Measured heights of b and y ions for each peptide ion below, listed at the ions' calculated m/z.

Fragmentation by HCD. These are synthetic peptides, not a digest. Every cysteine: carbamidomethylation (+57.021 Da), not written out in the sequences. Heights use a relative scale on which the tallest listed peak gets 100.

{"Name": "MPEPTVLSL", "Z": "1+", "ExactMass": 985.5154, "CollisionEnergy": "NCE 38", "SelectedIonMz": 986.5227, "mass": [132.10, 219.13, 229.10, 332.22, 358.14, 431.29, 455.20, 556.24, 629.39, 655.31, 768.40], "intensity": [1, 12, 24, 3, 100, 1, 5, 14, 4, 6, 2], "assignment": ["y1", "y2", "b2", "y3", "b3", "y4", "b4", "b5", "y6", "b6", "b7"]}

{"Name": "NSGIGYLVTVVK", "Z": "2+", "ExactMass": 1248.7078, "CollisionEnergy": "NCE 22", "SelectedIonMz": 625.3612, "mass": [147.11, 202.08, 246.18, 259.10, 345.25, 372.19, 429.21, 446.30, 496.31, 524.82, 545.37, 568.34, 592.27, 658.45, 705.36, 804.43, 821.51, 878.53, 991.62, 1048.64, 1103.61, 1135.67], "intensity": [5, 32, 5, 38, 3, 32, 5, 10, 1, 2, 7, 6, 3, 14, 2, 3, 13, 100, 10, 30, 2, 1], "assignment": ["y1", "b2", "y2", "b3", "y3", "b4", "b5", "y4", "y9^2", "y10^2", "y5", "y11^2", "b6", "y6", "b7", "b8", "y7", "y8", "y9", "y10", "b11", "y11"]}

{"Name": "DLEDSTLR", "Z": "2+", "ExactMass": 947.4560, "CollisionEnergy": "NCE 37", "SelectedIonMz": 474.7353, "mass": [175.12, 229.12, 288.20, 389.25, 476.28, 591.31, 720.35], "intensity": [38, 22, 15, 10, 77, 67, 100], "assignment": ["y1", "b2", "y2", "y3", "y4", "y5", "y6"]}